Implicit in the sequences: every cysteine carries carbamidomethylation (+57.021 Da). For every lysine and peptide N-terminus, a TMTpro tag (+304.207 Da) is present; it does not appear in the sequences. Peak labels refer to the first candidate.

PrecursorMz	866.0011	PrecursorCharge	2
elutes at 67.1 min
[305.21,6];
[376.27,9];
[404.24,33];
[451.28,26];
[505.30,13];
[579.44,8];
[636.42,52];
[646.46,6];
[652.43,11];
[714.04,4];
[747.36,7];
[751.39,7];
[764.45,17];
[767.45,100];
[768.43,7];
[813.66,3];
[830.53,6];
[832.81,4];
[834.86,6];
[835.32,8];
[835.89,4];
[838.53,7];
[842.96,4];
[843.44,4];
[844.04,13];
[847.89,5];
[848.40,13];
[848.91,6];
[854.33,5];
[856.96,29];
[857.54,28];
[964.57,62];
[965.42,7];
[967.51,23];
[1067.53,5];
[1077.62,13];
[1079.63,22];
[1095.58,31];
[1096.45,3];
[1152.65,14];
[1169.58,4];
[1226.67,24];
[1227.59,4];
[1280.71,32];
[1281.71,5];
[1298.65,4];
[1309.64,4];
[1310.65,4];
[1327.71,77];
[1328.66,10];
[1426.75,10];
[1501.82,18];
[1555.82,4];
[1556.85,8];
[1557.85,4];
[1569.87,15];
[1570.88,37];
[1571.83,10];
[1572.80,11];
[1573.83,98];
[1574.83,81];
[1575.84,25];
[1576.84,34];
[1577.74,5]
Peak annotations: 376.27 a1 | 404.24 b1 | 451.28 y1 | 505.30 b2 | 579.44 y2 | 636.42 y3 | 652.43 b3 | 747.36 y4-NH3 | 764.45 y4 | 767.45 b4 | 768.43 b4 iso1 | 838.53 a5 | 848.40 b5-H2O or y5-NH3 | 856.96 precursor-H2O++ | 964.57 y6 | 965.42 y6 iso1 | 967.51 b6 | 1067.53 a7 | 1077.62 b7-H2O | 1079.63 y7 | 1095.58 b7 | 1096.45 b7 iso1 | 1152.65 b8 | 1226.67 y8 | 1227.59 y8 iso1 | 1280.71 b9 | 1281.71 b9 iso1 | 1309.64 y9-H2O | 1310.65 y9-NH3 | 1327.71 y9 | 1328.66 y9 iso1
Ranked matches:
1. VTFDVTQGQK: 99%
Mods: only the fixed ones
Chemical formula: C65[13C]14H129N15[15N]4O23
Calculated monoisotopic mass: 1729.9860 Da
Precursor error: +1.0 ppm
Explained intensity: 58%
Backbone bonds with an ion: 8 of 9
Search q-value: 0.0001

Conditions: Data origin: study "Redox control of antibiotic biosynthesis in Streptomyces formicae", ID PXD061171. Sample: Streptomyces formicae. The sample: material: whole-cell biomass; medium: SFM agar; time: 5 days growth. Digest: trypsin. Precursors were fragmented using CID; instrument: Orbitrap Eclipse. Fragments were measured at unit resolution, so match them within 0.5 m/z.